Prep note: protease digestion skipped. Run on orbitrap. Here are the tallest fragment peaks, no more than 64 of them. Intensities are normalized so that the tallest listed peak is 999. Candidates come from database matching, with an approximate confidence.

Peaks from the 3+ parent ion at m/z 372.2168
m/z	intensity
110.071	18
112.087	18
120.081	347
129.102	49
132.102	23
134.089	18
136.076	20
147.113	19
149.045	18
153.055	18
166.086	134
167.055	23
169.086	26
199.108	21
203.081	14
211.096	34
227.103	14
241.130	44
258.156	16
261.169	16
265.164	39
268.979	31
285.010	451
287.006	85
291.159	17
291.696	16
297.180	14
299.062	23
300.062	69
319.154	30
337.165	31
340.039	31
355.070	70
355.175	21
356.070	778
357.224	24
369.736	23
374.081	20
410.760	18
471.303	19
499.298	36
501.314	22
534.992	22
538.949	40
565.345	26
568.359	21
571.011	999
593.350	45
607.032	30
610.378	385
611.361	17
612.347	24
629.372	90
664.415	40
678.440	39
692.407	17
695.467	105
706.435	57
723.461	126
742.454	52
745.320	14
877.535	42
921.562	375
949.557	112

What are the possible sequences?
  TRVPRLPEF (prob. 0.99)

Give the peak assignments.
- Imm-R-17, 112.09
- Imm-F, 120.08
- y1, 166.09
- b2-17, 241.13
- b2, 258.16
- b5-17(2+), 297.18
- b3, 357.22
- b7(2+), 410.76
- b5-17, 593.35
- b5, 610.38
- a6, 695.47
- b6-17, 706.44
- b6, 723.46
- a8, 921.56
- b8, 949.56

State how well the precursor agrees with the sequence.
The computed m/z is 372.2171; the error is therefore -0.8 ppm.

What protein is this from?
HLA class II histocompatibility antigen, DM alpha chain (HLA-DMA, P28067), residues 77 to 85.

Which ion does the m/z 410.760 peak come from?
You are looking at b7(2+) at m/z 410.760, which corresponds to the first 7 residues (TRVPRLP), charge 2+.